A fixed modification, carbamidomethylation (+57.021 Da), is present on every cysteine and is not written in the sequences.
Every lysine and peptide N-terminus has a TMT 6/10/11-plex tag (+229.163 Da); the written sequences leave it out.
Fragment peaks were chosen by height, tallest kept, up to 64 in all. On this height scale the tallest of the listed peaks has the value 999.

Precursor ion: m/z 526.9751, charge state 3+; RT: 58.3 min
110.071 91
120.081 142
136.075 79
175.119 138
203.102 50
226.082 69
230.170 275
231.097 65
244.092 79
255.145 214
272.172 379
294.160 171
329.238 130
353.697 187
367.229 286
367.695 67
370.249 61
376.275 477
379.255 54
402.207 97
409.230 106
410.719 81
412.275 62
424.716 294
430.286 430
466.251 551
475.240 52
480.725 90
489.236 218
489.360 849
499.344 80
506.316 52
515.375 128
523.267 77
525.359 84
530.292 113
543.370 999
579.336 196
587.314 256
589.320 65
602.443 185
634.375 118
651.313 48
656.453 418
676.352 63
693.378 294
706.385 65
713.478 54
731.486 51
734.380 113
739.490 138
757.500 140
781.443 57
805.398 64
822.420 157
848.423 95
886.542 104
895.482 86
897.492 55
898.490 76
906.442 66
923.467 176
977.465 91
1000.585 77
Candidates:
1) VTLITENLGHPR (confidence 0.99)
Mods: only the fixed ones | Formula: C67[13C]4H120N19[15N]O20 | Precursor error: -3.6 ppm | Explained intensity: 54% | Bond coverage: 11 of 11 | Residues the ladder does not order: none
Assignments:
110.071 91 Imm-H
120.081 142 ?
136.075 79 ?
175.119 138 y1
203.102 50 int. TE-CO
226.082 69 int. EN-H2O
230.170 275 intact tag
231.097 65 int. TE
244.092 79 int. EN
255.145 214 y2-NH3
272.172 379 y2
294.160 171 ?
329.238 130 b1
353.697 187 ?
367.229 286 ?
367.695 67 ?
370.249 61 ?
376.275 477 ?
379.255 54 ?
402.207 97 ?
409.230 106 y3
410.719 81 ?
412.275 62 b2-H2O
424.716 294 ?
430.286 430 b2
466.251 551 y4
475.240 52 ?
480.725 90 ?
489.236 218 ?
489.360 849 ?
499.344 80 ?
506.316 52 ?
515.375 128 a3
523.267 77 ?
525.359 84 b3-H2O
530.292 113 ?
543.370 999 b3
579.336 196 y5
587.314 256 ?
589.320 65 ?
602.443 185 ?
634.375 118 ?
651.313 48 ?
656.453 418 b4
676.352 63 y6-NH3
693.378 294 y6
706.385 65 ?
713.478 54 ?
731.486 51 ?
734.380 113 ?
739.490 138 b5-H2O
757.500 140 b5
781.443 57 ?
805.398 64 y7-NH3
822.420 157 y7
848.423 95 ?
886.542 104 b6
895.482 86 ?
897.492 55 ?
898.490 76 ?
906.442 66 y8-NH3
923.467 176 y8
977.465 91 ?
1000.585 77 b7

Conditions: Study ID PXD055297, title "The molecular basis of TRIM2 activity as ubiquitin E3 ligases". Species listed for the study: Homo sapiens and Mus musculus. The sample: method: TMT isobaric labelling, high pH reversed-phase fractionation, nanoLC-MS/MS DDA; fraction: fraction 3. Protein cleavage by trypsin. Peptides were fragmented with HCD.